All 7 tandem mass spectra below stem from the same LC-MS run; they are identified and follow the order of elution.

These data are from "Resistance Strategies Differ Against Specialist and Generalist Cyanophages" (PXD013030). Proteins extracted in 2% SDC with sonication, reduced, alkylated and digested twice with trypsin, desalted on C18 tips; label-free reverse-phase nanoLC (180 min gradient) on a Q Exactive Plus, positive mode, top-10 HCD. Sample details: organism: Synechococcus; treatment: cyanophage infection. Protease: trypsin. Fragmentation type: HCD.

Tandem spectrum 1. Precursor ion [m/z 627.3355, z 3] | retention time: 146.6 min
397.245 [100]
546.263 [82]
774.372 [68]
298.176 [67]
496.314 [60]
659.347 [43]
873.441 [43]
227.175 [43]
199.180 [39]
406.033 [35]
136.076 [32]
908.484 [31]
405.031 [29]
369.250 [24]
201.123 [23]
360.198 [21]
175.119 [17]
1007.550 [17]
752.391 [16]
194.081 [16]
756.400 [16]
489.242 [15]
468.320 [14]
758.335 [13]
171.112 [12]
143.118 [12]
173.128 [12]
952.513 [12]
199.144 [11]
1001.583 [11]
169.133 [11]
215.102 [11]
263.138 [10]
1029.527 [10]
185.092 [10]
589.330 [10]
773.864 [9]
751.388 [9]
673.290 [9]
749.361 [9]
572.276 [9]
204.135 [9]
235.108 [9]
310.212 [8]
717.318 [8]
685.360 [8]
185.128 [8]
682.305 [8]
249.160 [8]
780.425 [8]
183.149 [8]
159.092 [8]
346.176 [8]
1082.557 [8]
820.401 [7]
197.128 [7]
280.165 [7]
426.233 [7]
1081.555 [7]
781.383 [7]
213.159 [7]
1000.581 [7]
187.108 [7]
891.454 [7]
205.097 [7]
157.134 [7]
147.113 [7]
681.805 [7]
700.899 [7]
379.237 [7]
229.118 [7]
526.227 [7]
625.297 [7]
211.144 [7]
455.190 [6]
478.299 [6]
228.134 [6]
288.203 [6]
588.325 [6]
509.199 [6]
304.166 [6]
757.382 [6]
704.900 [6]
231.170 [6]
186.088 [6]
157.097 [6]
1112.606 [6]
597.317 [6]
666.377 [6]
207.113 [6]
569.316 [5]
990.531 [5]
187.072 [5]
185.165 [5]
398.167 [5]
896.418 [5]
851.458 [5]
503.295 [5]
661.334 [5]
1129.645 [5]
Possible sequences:
1. ILVGPGENAGVVDLGEGQR (prob. 99%)
Mods: none
Explained intensity: 35%
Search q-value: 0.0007
Fragment matches: y_1 = 175.119, a_2 = 199.180, b_2 = 227.175, AGV internal = 228.134, y_3 = 360.198, PGEN internal = 398.167, y_4 = 489.242, PGENAG internal = 526.227, y_5 = 546.263, y_6 = 659.347, b_7 = 666.377, y_15²⁺ = 749.361, y_7 = 774.372, b_8 = 780.425, b_9 = 851.458, y_8 = 873.441, b_10-NH3 = 891.454, b_10 = 908.484, b_11-NH3 = 990.531, b_11 = 1007.550, y_10 = 1029.527, y_11-H2O = 1082.557

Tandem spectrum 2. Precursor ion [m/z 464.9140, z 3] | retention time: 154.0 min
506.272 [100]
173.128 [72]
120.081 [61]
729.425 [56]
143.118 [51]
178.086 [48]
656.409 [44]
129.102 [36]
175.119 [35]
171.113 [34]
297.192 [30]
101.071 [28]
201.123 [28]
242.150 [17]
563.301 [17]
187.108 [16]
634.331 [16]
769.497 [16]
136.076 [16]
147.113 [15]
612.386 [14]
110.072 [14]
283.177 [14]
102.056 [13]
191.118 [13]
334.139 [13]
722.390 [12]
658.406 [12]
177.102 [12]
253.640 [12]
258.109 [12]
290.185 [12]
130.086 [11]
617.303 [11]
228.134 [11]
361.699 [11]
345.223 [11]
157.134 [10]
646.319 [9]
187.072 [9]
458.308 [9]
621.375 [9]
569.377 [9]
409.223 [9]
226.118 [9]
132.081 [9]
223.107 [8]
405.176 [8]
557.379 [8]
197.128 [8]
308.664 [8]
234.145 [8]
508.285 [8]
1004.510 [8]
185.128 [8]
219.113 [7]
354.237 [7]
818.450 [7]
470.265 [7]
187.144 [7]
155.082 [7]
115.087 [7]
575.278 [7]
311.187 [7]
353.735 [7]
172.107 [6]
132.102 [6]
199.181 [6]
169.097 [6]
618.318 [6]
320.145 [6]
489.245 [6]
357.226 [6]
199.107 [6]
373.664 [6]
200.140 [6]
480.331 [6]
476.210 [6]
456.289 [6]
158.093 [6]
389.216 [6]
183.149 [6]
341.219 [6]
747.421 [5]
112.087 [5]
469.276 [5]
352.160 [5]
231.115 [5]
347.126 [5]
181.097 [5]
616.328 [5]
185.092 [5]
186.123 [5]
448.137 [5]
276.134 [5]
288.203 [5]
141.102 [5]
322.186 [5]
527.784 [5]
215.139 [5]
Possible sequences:
1. AVAFGEALQPSFR (prob. 99%)
Mods: none
Explained intensity: 37%
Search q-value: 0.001
Fragment matches: imm Q = 101.071, imm E = 102.056, imm R-NH3 = 112.087, imm F = 120.081, a_2 = 143.118, y_1-NH3 = 158.093, b_2 = 171.113, y_1 = 175.119, b_3 = 242.150, y_4²⁺ = 253.640, GEA internal = 258.109, AFG internal = 276.134, y_5-H2O²⁺ = 308.664, y_2 = 322.186, FGE internal = 334.139, b_4 = 389.216, AFGE internal = 405.176, y_3 = 409.223, y_4-NH3 = 489.245, y_4 = 506.272, b_6 = 575.278, y_5-NH3 = 617.303, y_5 = 634.331, b_7 = 646.319, y_6 = 747.421, y_7 = 818.450, y_9 = 1004.510

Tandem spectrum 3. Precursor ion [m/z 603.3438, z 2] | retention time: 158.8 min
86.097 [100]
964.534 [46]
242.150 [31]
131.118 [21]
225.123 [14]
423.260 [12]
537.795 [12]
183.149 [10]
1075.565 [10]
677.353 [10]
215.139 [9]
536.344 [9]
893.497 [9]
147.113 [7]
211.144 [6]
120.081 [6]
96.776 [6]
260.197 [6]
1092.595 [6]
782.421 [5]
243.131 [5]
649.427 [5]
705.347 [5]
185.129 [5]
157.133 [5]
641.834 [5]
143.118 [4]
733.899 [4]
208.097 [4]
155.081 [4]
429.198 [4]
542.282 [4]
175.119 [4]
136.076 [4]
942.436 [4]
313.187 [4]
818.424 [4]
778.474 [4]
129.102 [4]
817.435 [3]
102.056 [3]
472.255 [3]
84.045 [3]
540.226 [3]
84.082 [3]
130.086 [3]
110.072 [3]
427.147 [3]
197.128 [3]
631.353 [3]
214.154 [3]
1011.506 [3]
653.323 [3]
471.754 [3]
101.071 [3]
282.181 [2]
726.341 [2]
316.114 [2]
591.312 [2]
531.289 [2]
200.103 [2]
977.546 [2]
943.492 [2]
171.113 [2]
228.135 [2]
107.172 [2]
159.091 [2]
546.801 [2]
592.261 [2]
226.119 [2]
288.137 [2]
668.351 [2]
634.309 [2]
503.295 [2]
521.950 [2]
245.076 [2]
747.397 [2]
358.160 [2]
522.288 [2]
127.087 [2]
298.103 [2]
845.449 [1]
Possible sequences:
1. IQADEILYLK (prob. 99%)
Mods: none
Explained intensity: 64%
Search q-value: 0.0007
Fragment matches: imm E-H2O = 84.045, imm K-NH3 = 84.082, imm L/I = 86.097, imm Q = 101.071, imm E = 102.056, y_1-H2O = 129.102, y_1-NH3 = 130.086, imm Y = 136.076, y_1 = 147.113, QA internal = 200.103, a_2 = 214.154, EI-CO internal = 215.139, b_2-NH3 = 225.123, b_2 = 242.150, EI internal = 243.131, DE internal = 245.076, y_2 = 260.197, ADE-H2O internal = 298.103, b_3 = 313.187, ADE internal = 316.114, DEI internal = 358.160, y_3 = 423.260, ADEI internal = 429.198, y_4 = 536.344, y_9-H2O²⁺ = 537.795, b_5-NH3 = 540.226, y_9²⁺ = 546.801, y_5 = 649.427, y_6 = 778.474, y_7 = 893.497, y_8 = 964.534, y_9-NH3 = 1075.565, y_9 = 1092.595

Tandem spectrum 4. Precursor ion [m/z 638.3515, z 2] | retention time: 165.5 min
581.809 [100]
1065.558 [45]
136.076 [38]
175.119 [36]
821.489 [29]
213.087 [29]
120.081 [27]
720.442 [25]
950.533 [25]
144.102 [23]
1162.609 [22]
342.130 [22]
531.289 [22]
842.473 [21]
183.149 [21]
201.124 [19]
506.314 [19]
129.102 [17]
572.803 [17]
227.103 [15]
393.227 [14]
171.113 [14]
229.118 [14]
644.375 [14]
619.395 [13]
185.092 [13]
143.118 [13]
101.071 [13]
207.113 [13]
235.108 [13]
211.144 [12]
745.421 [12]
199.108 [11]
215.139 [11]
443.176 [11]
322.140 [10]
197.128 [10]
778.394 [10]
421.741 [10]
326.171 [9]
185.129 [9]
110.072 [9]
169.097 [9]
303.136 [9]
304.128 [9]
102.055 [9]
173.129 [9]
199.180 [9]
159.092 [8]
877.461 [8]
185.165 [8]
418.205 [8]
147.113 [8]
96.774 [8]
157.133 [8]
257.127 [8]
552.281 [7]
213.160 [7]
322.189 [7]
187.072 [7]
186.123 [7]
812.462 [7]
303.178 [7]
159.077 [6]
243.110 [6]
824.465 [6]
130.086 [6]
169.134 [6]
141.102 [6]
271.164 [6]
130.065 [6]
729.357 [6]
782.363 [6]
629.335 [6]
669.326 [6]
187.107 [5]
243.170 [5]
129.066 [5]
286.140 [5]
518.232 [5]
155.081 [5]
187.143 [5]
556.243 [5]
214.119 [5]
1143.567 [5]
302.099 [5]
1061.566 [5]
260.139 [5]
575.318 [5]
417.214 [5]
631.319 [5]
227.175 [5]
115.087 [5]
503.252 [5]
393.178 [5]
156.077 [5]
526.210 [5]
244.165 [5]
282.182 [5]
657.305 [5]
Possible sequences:
1. IPDETTILAFR (prob. 99%)
Mods: none
Explained intensity: 39%
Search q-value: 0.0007
Fragment matches: imm E = 102.055, imm F = 120.081, y_1 = 175.119, a_2 = 183.149, b_2 = 211.144, y_2 = 322.189, b_3 = 326.171, PDE internal = 342.130, y_3 = 393.227, PDET internal = 443.176, y_4 = 506.314, y_10-H2O²⁺ = 572.803, y_10²⁺ = 581.809, y_5 = 619.395, b_6 = 657.305, y_6 = 720.442, y_7 = 821.489, y_8 = 950.533, y_9 = 1065.558, y_10 = 1162.609

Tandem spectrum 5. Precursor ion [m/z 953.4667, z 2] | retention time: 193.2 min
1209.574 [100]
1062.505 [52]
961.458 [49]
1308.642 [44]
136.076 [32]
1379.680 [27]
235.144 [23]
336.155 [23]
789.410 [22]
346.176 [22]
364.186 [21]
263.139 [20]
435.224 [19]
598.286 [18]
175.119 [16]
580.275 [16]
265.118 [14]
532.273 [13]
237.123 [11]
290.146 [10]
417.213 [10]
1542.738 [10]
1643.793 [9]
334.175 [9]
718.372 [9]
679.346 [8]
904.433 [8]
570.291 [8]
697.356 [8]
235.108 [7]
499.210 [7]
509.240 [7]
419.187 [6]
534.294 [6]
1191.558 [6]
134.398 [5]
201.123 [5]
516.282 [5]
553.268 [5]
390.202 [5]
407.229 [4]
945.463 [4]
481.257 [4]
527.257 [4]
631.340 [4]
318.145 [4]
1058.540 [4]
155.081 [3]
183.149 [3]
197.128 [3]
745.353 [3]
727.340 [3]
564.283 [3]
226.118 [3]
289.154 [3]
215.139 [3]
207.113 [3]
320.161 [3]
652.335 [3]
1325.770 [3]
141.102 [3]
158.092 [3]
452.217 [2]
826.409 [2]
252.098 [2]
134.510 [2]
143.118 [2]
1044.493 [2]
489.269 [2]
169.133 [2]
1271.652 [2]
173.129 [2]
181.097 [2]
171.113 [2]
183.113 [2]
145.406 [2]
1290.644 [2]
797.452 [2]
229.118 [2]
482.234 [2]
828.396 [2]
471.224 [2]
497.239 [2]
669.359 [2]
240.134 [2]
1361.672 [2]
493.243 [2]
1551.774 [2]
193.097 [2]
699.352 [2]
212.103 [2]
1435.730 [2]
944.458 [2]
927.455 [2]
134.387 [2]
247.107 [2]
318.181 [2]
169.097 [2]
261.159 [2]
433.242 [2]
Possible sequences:
1. YVTYAVFTGDASVLEDR (prob. 99%)
Mods: none
Explained intensity: 82%
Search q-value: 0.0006
Fragment matches: imm Y = 136.076, AV-CO internal = 143.118, y_1-NH3 = 158.092, AV internal = 171.113, VT-CO internal = 173.129, y_1 = 175.119, VT-H2O internal = 183.113, VT internal = 201.123, YA-CO internal = 207.113, YA internal = 235.108, a_2 = 235.144, TY-CO internal = 237.123, TY-H2O internal = 247.107, b_2 = 263.139, TY internal = 265.118, y_2 = 290.146, TYA-H2O internal = 318.145, AVF internal = 318.181, YAV internal = 334.175, TYA internal = 336.155, b_3-H2O = 346.176, b_3 = 364.186, y_3 = 419.187, VTYA internal = 435.224, b_4-H2O = 509.240, y_4 = 532.273, a_5 = 570.291, b_5-H2O = 580.275, b_5 = 598.286, y_5 = 631.340, a_6 = 669.359, b_6-H2O = 679.346, b_6 = 697.356, y_6 = 718.372, y_7 = 789.410, b_7-H2O = 826.409, y_8 = 904.433, b_8-H2O = 927.455, parent-H2O²⁺ = 944.458, b_8 = 945.463, y_9 = 961.458, y_10-H2O = 1044.493, y_10 = 1062.505, y_11-H2O = 1191.558, y_11 = 1209.574, y_12 = 1308.642, y_13-H2O = 1361.672, y_13 = 1379.680, y_14 = 1542.738, y_15 = 1643.793

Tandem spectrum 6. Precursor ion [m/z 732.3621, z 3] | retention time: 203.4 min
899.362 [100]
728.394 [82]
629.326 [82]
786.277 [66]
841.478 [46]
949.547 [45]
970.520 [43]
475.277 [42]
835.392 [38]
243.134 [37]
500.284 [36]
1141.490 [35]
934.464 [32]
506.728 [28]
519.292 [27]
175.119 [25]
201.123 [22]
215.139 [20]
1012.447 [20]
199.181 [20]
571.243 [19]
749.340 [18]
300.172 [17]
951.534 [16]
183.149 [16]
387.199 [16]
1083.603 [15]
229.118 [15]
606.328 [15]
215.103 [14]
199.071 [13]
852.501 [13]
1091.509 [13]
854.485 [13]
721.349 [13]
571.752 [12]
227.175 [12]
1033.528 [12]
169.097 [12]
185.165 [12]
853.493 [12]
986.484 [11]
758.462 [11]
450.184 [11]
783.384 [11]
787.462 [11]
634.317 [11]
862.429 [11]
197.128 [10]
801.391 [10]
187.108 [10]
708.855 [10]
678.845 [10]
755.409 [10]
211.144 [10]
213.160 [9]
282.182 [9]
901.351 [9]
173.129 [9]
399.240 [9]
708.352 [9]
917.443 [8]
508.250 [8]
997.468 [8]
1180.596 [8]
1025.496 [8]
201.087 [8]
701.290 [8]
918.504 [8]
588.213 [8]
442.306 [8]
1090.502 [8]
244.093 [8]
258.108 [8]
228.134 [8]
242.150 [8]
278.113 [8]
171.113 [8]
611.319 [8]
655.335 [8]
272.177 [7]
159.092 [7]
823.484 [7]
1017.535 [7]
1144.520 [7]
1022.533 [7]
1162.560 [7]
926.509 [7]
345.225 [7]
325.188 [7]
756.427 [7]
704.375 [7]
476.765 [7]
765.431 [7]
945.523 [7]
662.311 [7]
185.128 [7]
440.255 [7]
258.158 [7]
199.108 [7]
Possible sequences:
1. VDEPTLQMTFVVNDSPFAGK (prob. 90%)
Mods: none
Explained intensity: 13%
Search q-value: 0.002
Fragment matches: a_2 = 187.108, b_2 = 215.103, y_5 = 519.292, y_6 = 606.328, b_6 = 655.335, y_7 = 721.349, b_7 = 783.384, y_8 = 835.392, y_9-NH3 = 917.443, y_9 = 934.464, b_9-H2O = 997.468, y_10 = 1033.528, b_10-H2O = 1144.520, b_10 = 1162.560, y_11 = 1180.596

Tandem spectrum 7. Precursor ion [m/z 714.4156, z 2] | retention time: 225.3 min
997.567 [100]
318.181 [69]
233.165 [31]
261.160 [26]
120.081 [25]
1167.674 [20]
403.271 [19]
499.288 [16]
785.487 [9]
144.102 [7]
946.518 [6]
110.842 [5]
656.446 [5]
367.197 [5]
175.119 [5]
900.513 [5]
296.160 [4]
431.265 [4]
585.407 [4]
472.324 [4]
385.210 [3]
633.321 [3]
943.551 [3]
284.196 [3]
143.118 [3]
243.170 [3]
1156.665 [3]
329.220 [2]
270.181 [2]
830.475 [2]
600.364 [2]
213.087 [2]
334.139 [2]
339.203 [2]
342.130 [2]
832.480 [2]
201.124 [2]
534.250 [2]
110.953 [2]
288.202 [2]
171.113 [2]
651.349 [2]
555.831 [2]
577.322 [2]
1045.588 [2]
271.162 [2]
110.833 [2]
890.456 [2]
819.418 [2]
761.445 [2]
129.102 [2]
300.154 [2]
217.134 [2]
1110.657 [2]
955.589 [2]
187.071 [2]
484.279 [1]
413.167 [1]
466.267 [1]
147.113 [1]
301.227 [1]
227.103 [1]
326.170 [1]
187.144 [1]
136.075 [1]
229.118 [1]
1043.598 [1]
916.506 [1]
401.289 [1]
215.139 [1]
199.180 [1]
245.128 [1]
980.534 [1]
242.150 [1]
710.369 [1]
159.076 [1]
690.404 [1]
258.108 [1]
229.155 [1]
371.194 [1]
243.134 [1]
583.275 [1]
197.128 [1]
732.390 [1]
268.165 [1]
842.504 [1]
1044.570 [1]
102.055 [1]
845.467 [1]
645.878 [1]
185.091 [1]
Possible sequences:
1. FLGLPDEALALLR (prob. 99%)
Mods: none
Explained intensity: 76%
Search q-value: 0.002
Fragment matches: imm E = 102.055, imm F = 120.081, LG-CO internal = 143.118, LG internal = 171.113, y_1 = 175.119, PD-CO internal = 185.091, PD internal = 213.087, a_2 = 233.165, b_2 = 261.160, GLP internal = 268.165, LGL internal = 284.196, y_2 = 288.202, b_3 = 318.181, LPD internal = 326.170, PDE internal = 342.130, EALA internal = 385.210, y_3 = 401.289, a_4 = 403.271, PDEA internal = 413.167, b_4 = 431.265, y_4 = 472.324, y_9²⁺ = 499.288, y_10²⁺ = 555.831, y_5 = 585.407, y_6 = 656.446, y_7 = 785.487, y_8 = 900.513, y_9-NH3 = 980.534, y_9 = 997.567, y_10 = 1110.657, y_11 = 1167.674